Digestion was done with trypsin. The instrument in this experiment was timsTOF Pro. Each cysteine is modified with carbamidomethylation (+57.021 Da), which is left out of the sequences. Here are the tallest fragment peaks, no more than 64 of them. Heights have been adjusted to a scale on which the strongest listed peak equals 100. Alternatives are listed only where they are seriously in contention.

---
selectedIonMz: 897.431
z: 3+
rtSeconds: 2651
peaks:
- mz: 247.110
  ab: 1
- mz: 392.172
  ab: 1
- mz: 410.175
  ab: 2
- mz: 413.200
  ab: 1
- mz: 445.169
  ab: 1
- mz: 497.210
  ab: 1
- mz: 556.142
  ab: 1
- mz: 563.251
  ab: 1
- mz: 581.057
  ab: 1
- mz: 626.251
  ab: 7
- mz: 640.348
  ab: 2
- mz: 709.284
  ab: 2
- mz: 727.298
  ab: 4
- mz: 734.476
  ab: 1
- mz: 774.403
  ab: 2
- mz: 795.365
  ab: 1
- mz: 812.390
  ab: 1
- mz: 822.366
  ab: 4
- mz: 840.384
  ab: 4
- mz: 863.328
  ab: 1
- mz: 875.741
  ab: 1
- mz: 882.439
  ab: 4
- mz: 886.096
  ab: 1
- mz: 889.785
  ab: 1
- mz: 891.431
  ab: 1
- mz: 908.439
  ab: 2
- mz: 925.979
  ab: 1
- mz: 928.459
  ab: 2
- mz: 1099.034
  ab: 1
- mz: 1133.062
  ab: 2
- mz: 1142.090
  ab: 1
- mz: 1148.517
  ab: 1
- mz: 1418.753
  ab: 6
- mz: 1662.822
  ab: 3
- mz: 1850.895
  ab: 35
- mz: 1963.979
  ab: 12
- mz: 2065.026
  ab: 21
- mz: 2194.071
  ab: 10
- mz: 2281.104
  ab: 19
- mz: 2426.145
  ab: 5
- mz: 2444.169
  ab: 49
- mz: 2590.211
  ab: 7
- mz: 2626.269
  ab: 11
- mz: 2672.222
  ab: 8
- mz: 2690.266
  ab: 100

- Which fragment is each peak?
    640.348 y5
  1418.753 y12
  774.403 y13++ +E
  1662.822 y14 +D
  882.439 y15++ +T
  1850.895 y16 +S
  1963.979 y17 +I
  2065.026 y18 +T
  2194.071 y19 +E
  2281.104 y20 +S
  2444.169 y21 +Y
  247.110 b2 +VM(+15.99)
  410.175 b3 +Y
  497.210 b4 +S
  626.251 b5 +E
  727.298 b6 +T
  840.384 b7 +I
  2426.145 y21-H2O
  392.172 b3-H2O
  709.284 b6-H2O
  822.366 b7-H2O
  812.390 a7
  891.431 precursor-H2O+++
  2690.266 precursor

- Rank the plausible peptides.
  VM(+15.99)YSETISTDEPIEARPDSHIQR
Reliability: almost certain

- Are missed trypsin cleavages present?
  Missed sites: 0.

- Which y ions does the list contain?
  y5, y12, y13, y14, y15, y16, y17, y18, y19, y20 and y21.